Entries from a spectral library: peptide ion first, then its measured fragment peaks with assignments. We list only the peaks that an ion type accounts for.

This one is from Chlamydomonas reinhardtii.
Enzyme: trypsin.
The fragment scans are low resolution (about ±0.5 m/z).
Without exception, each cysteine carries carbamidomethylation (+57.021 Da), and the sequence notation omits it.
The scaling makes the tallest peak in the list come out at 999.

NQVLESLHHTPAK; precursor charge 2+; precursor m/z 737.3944
226.09	33	b2-NH3
243.12	78	b2
315.17	112	y3
325.06	24	b3-NH3
342.12	120	b3
416.15	97	y4
553.18	98	y5
554.18	27	y5 M+1
616.32	137	y11 2+
664.30	226	b12 2+
671.26	30	b6
672.41	78	y6-H2O
673.35	94	y6-NH3
690.25	126	y6
691.34	42	y6 M+1
728.51	999	parent-H2O 2+
890.50	88	y8
891.49	57	y8 M+1
921.44	75	b8
922.41	38	b8 M+1
1001.44	39	y9-H2O
1019.48	178	y9
1020.64	52	y9 M+1
1058.51	102	b9
1059.52	54	b9 M+1
1132.55	239	y10
1133.66	63	y10 M+1
1142.57	26	b10-NH3
1159.63	202	b10
1160.62	110	b10 M+1
1213.69	29	y11-H2O
1231.72	99	y11
1232.71	74	y11 M+1
Posterior probability: 99%

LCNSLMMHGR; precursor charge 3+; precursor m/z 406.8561
232.11	37	y2
246.08	33	a2
274.04	161	b2
369.23	134	y3
372.78	47	y6 2+
388.18	66	b3
416.23	51	y7 2+
464.49	108	y8-H2O 2+
473.33	999	y8 2+
500.24	98	y4
501.23	25	y4 M+1
544.48	85	y9-H2O 2+
553.39	707	y9 2+
588.28	32	b5
589.12	13	b5 M+1
631.23	67	y5
632.31	25	y5 M+1
719.25	24	b6
Posterior probability: 99%

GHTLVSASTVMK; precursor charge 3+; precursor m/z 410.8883
324.79	351	b7-H2O 2+
333.79	425	b7 2+
353.35	448	y7-H2O 2+
362.30	973	y7 2+
508.26	552	b5
509.29	218	b5 M+1
565.29	999	y5
566.27	147	y5 M+1
595.27	131	b6
636.34	171	y6
637.29	64	y6 M+1
723.36	251	y7
724.35	95	y7 M+1
Posterior probability: 99%